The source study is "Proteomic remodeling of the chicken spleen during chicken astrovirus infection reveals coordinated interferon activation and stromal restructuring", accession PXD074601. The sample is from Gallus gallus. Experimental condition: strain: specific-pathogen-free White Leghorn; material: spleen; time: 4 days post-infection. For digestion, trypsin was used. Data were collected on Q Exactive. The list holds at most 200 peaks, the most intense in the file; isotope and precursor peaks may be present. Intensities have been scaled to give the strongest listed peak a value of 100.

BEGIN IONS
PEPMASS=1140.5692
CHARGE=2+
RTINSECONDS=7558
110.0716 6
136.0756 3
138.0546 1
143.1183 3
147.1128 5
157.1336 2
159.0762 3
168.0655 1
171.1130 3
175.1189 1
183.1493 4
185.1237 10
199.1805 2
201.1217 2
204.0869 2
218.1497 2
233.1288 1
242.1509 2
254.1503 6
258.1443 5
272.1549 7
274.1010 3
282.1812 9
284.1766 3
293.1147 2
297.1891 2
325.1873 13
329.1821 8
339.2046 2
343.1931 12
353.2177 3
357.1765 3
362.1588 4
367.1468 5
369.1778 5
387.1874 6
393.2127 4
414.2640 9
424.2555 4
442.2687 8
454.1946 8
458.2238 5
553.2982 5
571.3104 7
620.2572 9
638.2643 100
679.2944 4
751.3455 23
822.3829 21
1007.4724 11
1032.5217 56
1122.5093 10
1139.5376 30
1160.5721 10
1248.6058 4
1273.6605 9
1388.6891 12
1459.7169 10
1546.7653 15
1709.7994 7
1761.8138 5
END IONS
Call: LASAVEYSADIQPIALPSSC(+45.99)AK 0.99
PTMs: methylthio (MMTS) blocking on C20
Calculated monoisotopic mass: 2279.1178 Da
Precursor mass error: +2.7 ppm
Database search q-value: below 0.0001
Precursor neutral mass: 2279.124 Da
Residues whose order the peaks leave open: L1-S3, P13-I14, P17-S19
Interpreted peaks: 147.1128 = y1 | 218.1497 = y2 | 367.1468 = y3 | 638.2643 = y6 | 751.3455 = y7 | 822.3829 = y8 | 1032.5217 = y10 | 1160.5721 = y11 | 1273.6605 = y12 | 1388.6891 = y13 | 1459.7169 = y14 | 1546.7653 = y15 | 1709.7994 = y16 | 272.1549 = b3 | 343.1931 = b4 | 442.2687 = b5 | 571.3104 = b6 | 1007.4724 = b10 | 1248.6058 = b12 | 201.1217 = y2-17 | 620.2572 = y6-18 | 254.1503 = b3-18 | 325.1873 = b4-18 | 424.2555 = b5-18 | 553.2982 = b6-18 | 157.1336 = a2 | 143.1183 = int(AV-28) | 159.0762 = int(AS) | 171.1130 = int(AV) | 242.1509 = int(IQ) | 258.1443 = int(SAV) | 274.1010 = int(SAD) | 282.1812 = int(PIA) | 293.1147 = int(EY) | 329.1821 = int(ASAV) | 339.2046 = int(IQP) | 357.1765 = int(DIQ) | 387.1874 = int(SAVE) | 136.0756 = immonium Y